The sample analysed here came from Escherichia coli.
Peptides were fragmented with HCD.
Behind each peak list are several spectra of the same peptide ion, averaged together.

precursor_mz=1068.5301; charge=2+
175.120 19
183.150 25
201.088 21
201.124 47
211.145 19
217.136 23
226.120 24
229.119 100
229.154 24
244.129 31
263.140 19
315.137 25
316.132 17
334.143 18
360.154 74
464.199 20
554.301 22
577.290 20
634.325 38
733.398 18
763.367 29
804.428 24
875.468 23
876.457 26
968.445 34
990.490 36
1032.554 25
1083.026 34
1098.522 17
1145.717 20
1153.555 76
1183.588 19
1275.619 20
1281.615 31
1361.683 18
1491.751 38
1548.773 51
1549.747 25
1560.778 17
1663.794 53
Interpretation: TMTLQ[Deamidated]ATIQDGVIWLSDDK
Probability: 0.90
Mods: deamidation on Q5
Chemical formula: C93H150N22O33S
Backbone bonds with an ion: 8 of 18
From protein: Uncharacterized protein YaeQ (yaeQ, P0AA97)
Protein's organism: Escherichia coli
Order not shown by the fragments: T1-T3, L4-Q5, A6-I8, Q9-D10, G11-V12, S16-K19
Labelled peaks: y2-H2O (244.13), b3-H2O (316.13), b3 (334.14), y3-NH3 (360.15), y4 (464.20), y5 (577.29), y6 (763.37), y7 (876.46), y9 (1032.55), y11 (1275.62), y14 (1560.78)